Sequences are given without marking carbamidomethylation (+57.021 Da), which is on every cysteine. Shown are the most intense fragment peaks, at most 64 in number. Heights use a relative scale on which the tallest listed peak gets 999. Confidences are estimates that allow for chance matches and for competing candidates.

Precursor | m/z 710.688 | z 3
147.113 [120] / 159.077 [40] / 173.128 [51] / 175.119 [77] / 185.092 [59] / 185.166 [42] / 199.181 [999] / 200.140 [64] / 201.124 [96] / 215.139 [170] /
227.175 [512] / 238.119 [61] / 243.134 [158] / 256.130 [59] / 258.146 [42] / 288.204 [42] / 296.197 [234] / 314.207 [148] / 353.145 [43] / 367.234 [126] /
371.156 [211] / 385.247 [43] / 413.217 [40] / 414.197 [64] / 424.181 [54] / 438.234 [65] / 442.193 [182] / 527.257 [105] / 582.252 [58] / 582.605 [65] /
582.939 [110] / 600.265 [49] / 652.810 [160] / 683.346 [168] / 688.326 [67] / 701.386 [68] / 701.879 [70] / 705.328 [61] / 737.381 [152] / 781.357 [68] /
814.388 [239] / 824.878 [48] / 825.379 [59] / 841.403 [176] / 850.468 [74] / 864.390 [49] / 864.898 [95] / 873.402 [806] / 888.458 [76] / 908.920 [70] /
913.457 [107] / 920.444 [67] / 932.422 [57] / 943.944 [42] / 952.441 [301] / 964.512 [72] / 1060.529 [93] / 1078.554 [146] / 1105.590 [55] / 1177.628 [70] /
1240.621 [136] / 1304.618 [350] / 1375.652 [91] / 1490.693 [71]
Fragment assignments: 199.181 (a2) | 873.402 (y16^2+) | 227.175 (b2) | 1304.618 (y11) | 952.441 (y18^2+) | 814.388 (y7) | 296.197 (b3-H2O) | 371.156 (int. PSAD) | 442.193 (int. PSADA) | 841.403 (y16-CH4SO^2+) | 683.346 (y6) | 652.810 (y11^2+) | 737.381 (b8-H2O) | 314.207 (b3) | 1240.621 (y11-CH4SO) | 367.234 (b4-H2O) | 147.113 (y1) | 913.457 (y8) | 527.257 (y4) | 201.124 (int. IS) | 864.898 (y16-NH3^2+) | 1060.529 (y9) | 1375.652 (y12) | 908.920 (y17^2+) | 781.357 (y14^2+) | 920.444 (y18-CH4SO^2+) | 688.326 (y12^2+) | 238.119 (int. SAP-H2O) | 256.130 (int. SAP) | 825.379 (y15^2+ 13C) | 185.092 (int. PS) | 173.128 (int. IS-CO) | 864.390 (y16-H2O^2+) | 824.878 (y15^2+) | 385.247 (b4) | 258.146 (y2-H2O) | 159.077 (int. SA) | 413.217 (y3)
Peptide call: IISAPSADAPM[+15.9949]FVMGVNHEK
Confidence: 99%
Modified residues: oxidation on M11
Elemental formula: C93H148N24O29S2
Backbone bonds with an ion: 14 of 19
Organism: Homo sapiens
Neutral mass: 2129.042 Da
Order taken from the database: A7-D8, P10-M11, G15-V16, H18-E19

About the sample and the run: The sample was prepared from Homo sapiens. Conditions of this sample: material: glioblastoma cell line cells. For these spectra the fragmentation method was HCD.